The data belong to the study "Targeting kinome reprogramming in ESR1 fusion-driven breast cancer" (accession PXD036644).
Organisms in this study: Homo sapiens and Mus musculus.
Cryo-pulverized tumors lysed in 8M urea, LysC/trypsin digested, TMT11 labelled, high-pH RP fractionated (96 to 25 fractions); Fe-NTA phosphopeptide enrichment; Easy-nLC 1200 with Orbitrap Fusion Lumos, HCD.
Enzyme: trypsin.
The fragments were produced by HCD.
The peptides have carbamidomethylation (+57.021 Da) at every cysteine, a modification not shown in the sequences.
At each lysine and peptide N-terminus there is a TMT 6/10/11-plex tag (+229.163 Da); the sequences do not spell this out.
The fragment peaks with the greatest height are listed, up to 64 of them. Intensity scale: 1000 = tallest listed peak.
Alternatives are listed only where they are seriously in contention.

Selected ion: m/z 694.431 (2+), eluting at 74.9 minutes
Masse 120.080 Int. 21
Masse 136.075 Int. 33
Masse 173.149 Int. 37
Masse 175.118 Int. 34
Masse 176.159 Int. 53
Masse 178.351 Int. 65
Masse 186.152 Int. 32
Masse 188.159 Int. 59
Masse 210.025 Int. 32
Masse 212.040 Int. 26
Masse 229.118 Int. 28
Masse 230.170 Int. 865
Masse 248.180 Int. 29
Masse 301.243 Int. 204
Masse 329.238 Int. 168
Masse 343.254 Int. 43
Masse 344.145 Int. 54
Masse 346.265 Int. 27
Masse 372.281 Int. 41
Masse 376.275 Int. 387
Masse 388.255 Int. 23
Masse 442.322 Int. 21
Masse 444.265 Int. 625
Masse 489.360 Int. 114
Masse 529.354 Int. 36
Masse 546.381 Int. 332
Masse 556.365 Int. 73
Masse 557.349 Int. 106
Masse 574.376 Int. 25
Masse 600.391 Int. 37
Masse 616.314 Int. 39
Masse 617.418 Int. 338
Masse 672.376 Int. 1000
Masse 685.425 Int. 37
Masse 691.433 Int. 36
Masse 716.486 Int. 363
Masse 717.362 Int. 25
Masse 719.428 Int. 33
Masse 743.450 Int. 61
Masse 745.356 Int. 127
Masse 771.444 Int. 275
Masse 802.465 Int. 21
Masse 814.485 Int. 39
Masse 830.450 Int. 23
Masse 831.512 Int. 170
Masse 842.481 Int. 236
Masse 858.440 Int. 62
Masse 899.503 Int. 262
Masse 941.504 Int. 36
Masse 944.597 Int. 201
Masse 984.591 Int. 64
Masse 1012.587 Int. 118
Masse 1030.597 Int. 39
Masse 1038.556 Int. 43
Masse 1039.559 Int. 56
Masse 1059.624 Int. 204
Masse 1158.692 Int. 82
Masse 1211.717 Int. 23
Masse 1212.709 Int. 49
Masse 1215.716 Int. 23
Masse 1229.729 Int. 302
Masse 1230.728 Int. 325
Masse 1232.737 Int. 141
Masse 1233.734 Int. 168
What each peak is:
  376.28 y1 +K
  489.36 y2 +L
  546.38 y3 +G
  617.42 y4 +A
  716.49 y5 +V
  831.51 y6 +D
  944.60 y7 +L
  1059.62 y8 +D
  329.24 b1 +V
  444.27 b2 +D
  557.35 b3 +L
  672.38 b4 +D
  771.44 b5 +V
  842.48 b6 +A
  899.50 b7 +G
  1012.59 b8 +L
  600.39 y4-17
  814.49 y6-17
  301.24 a1
  529.35 a3
  743.45 a5
  984.59 a8
  685.43 parent-18(2+)
  229.12 DL internal
  344.15 DLD internal
  230.17 whole tag
Call: VDLDVAGLK
Match confidence: 99%
Modifications: only the fixed ones; Elemental formula: C57[13C]8H112N12[15N]2O18; Matched intensity: 73%; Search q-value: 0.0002; Residues whose order the peaks leave open: none